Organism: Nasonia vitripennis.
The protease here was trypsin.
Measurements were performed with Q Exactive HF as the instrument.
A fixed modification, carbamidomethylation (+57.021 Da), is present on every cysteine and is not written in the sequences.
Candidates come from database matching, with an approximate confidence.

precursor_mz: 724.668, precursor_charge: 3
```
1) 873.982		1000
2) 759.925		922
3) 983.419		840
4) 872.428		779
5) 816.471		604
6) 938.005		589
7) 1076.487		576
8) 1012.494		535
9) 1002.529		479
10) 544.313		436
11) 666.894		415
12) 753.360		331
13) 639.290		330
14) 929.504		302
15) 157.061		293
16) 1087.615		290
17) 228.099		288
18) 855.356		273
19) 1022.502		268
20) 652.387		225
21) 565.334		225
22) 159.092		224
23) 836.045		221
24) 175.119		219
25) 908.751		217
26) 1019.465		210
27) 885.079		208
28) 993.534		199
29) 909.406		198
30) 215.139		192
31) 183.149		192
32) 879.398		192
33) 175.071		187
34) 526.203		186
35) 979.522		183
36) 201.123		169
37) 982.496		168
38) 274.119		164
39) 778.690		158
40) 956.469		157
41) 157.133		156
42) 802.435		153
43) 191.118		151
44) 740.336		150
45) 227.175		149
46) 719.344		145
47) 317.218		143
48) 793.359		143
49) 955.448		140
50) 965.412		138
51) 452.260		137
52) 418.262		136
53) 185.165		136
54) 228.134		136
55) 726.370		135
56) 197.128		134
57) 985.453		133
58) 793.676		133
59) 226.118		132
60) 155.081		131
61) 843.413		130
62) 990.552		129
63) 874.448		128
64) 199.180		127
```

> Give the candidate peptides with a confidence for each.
{"DWSHITDQIGM[+15.9949]FCFTGLK": "confident, 99%"}

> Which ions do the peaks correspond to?
317.218 → y3
418.262 → y4
565.334 → y5
872.428 → y7
1019.465 → y8
1076.487 → y9
526.203 → b4
639.290 → b5
740.336 → b6
855.356 → b7
983.419 → b8
201.123 → y4-NH3^2+
1012.494 → y9-CH4SO
965.412 → b8-H2O
274.119 → a2
159.092 → Imm-W

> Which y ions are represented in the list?
y3, y4, y5, y7, y8 and y9.

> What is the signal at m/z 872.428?
Assignment for m/z 872.428: y7, i.e. the last 7 residues (FCFTGLK), charge 1+.

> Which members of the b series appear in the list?
b4, b5, b6, b7 and b8.